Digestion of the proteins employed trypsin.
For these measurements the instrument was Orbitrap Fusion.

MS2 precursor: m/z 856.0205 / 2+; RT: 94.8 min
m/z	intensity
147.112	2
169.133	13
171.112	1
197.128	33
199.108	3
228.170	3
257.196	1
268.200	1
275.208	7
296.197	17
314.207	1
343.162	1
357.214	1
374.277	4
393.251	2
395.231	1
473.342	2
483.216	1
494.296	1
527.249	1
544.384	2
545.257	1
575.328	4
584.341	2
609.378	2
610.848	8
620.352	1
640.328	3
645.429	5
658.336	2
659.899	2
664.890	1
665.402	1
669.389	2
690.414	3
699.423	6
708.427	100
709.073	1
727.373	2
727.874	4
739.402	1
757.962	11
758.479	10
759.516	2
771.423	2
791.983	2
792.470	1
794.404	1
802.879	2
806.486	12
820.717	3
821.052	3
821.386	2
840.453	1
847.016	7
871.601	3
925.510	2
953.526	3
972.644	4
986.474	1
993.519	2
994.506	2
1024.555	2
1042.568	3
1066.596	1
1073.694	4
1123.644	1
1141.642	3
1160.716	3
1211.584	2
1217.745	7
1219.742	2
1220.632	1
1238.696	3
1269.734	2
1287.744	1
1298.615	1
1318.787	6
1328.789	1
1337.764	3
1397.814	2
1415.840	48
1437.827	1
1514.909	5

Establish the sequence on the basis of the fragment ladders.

The precursor's neutral mass is 1710.026 Da, given m/z 856.0205 and charge 2+.

Starting from water plus a proton (19.018), the y series reads from the C-terminus:
y1 147.112: +128.094 = K
y2 275.208: +128.096 = K
y3 374.277: +99.069 = V
y4 473.342: +99.065 = V
y5 544.384: +71.042 = A
y6 645.429: +101.045 = T
y8 871.601: +226.172 = perhaps L/I + L/I
y9 972.644: +101.043 = T
y10 1073.694: +101.050 = T
y11 1160.716: +87.022 = S
y12 1217.745: +57.029 = G
y13 1318.787: +101.042 = T
y14 1415.840: +97.053 = P
y15 1514.909: +99.069 = V
Whole peptide (MH+) minus the last y ion: 196.12 = possibly P + V

b ions, from the N-terminus, starting at a proton (1.007):
b2 197.128: +196.121 = possibly P + V
b3 296.197: +99.069 = V
b4 393.251: +97.054 = P
b5 494.296: +101.045 = T
b? 739.402: +245.106 = a gap, left open
b? 840.453: +101.051 = T
b? 953.526: +113.073 = L/I
b? 1066.596: +113.070 = L/I
b? 1238.696: +172.100 = possibly A + T
b? 1337.764: +99.068 = V
MH+ - H2O - last b ion: 355.26 = a gap, left open

Reading, N- to C-terminus: {196.121}VPTGSTTLLTAVVKK (unresolved stretches are given as masses). Any L could be I.

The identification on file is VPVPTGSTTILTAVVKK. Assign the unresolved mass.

196.121 = VP (calculated 196.121)
Total: 1710.029 Da calculated, 1710.026 Da from the precursor.

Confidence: confident
Identified fragments: 147.11 is y1 +K, 275.21 is y2 +K, 374.28 is y3 +V, 473.34 is y4 +V, 544.38 is y5 +A, 645.43 is y6 +T, 871.60 is y8 +IL, 972.64 is y9 +T, 1073.69 is y10 +T, 1160.72 is y11 +S, 1217.75 is y12 +G, 609.38 is y12 2+, 1318.79 is y13 +T, 659.90 is y13 2+, 1415.84 is y14 +P, 708.43 is y14 2+, 1514.91 is y15 +V, 757.96 is y15 2+, 806.49 is y16 2+ +P, 197.13 is b2 +VP, 296.20 is b3 +V, 393.25 is b4 +P, 494.30 is b5 +T, 739.40 is b8 +GST, 840.45 is b9 +T, 953.53 is b10 +I, 1066.60 is b11 +L, 1238.70 is b13 +TA, 1337.76 is b14 +V, 257.20 is y2-H2O, 1397.81 is y14-H2O, 699.42 is y14-H2O 2+, 169.13 is a2, 268.20 is a3, 847.02 is precursor-H2O 2+, 171.11 is int AV, 199.11 is int PT, 228.17 is int VK, 343.16 is int PTGS, 395.23 is int PVPT, 545.26 is int PTGSTT